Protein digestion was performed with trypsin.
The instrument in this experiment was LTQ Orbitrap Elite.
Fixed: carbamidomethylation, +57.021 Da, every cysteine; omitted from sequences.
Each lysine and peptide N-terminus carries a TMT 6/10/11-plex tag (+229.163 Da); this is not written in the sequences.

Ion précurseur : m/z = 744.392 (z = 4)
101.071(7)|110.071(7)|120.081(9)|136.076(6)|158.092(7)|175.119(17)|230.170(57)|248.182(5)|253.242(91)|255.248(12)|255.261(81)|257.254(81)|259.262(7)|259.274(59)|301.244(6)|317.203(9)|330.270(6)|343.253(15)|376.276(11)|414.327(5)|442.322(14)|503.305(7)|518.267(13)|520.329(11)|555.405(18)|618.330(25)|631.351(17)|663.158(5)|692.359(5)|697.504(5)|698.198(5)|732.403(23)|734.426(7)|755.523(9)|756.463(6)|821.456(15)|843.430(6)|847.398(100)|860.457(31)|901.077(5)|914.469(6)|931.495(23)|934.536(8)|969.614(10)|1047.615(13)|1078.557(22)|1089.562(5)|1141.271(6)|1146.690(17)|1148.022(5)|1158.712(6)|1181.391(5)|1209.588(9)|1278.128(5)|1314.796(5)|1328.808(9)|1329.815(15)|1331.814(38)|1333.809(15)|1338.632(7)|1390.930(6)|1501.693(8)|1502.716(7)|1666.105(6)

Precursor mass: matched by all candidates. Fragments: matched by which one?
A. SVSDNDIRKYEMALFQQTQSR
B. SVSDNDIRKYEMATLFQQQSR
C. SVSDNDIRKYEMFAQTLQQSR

Answer: C, SVSDNDIRKYEMFAQTLQQSR.

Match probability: 0.99
Labelled peaks: y(1) (175.119), y(4) (518.267), y(5) (631.351), y(6) (732.403), y(7) (860.457), y(8) (931.495), y(9) (1078.557), y(10) (1209.588), y(11) (1338.632), y(12) (1501.693), b(1) (317.203), b(3) (503.305), b(4) (618.330), b(6) (847.398), y(1)-NH3 (158.092), y(7)-NH3 (843.430), y(8)-NH3 (914.469), Q immonium (101.071), F immonium (120.081), Y immonium (136.076), cleaved tag (230.170)
Further peaks fit a co-eluting peptide: LVLISVDGSK, charge 2, m/z 744.97; its peaks: y(1) (376.276), b(2) (442.322), y(3) (520.329), b(3) (555.405), y(5) (734.426), b(5) (755.523), y(6) (821.456), y(7) (934.536), b(7) (969.614), y(9) (1146.690)